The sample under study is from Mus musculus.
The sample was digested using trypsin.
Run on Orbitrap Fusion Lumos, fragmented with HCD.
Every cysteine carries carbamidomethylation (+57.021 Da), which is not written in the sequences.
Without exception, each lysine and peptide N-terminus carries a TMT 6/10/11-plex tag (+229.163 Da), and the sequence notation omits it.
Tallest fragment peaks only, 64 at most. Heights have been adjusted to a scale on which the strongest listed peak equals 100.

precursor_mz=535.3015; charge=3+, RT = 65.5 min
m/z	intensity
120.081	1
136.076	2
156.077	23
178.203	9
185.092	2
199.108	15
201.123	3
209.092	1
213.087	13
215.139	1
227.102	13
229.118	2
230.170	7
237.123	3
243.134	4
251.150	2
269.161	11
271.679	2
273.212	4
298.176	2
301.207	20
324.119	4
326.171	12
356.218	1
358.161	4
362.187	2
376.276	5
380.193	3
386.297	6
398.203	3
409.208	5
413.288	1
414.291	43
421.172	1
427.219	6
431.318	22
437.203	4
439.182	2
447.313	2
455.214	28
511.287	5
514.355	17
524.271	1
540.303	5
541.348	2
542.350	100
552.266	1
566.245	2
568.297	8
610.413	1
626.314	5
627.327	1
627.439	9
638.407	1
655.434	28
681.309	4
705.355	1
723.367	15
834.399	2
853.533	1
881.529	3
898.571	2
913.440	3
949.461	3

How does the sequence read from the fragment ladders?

Since the precursor at m/z 535.3015 has charge 3+, its neutral mass is 1602.883 Da.

y series (read from the C-terminus; start 19.018, water plus a proton):
y1 156.077: +137.059 = H
y2 269.161: +113.084 = L/I
y3 398.203: +129.042 = E
y4 511.287: +113.084 = L/I
y5 626.314: +115.027 = D
y6 723.367: +97.053 = P
y8 949.461: +226.094 = a gap (could be E + P, in either order)
Final y -> MH+: 654.43 = an unresolved gap

Starting from a proton (1.007), the b series reads from the N-terminus:
b1 301.207: +300.200 = A with the terminal +229.16
b2 414.291: +113.084 = L/I
b3 542.350: +128.059 = Q
b4 655.434: +113.084 = L/I
b6 881.529: +226.095 = a gap (could be E + P, in either order)

These steps get as far as ALQL<gap 226.095>PDLELH, leaving the gaps open. Each L may be isoleucine.

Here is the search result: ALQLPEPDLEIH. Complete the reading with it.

- PE: calculated 226.095, observed 226.095
Total: 1602.882 Da calculated, 1602.883 Da from the precursor.

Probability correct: 0.99
Identified fragments: {"542.350": "b3", "414.291": "b2", "455.214": "int(EPDL)", "655.434": "b4", "156.077": "y1", "301.207": "b1", "514.355": "a3", "723.367": "y6", "199.108": "int(PE-CO)", "227.102": "int(PE)", "213.087": "int(PD)", "326.171": "int(PDL)", "269.161": "y2", "627.439": "a4", "568.297": "int(PDLEI)", "230.170": "whole tag", "386.297": "a2", "511.287": "y4", "626.314": "y5", "243.134": "int(LE)", "681.309": "int(PEPDLE)", "273.212": "a1", "358.161": "int(DLE)", "949.461": "y8", "201.123": "int(DL-CO)", "398.203": "y3", "881.529": "b6", "380.193": "y3-H2O", "834.399": "y7-H2O", "185.092": "int(PD-CO)", "229.118": "int(DL)", "362.187": "y6(2+)", "251.150": "y2-H2O", "439.182": "int(PEPD)", "209.092": "int(PE-H2O)", "552.266": "int(PEPDL)", "215.139": "int(LE-CO)", "638.407": "b4-NH3", "705.355": "y6-H2O", "853.533": "a6", "356.218": "int(LEI)"}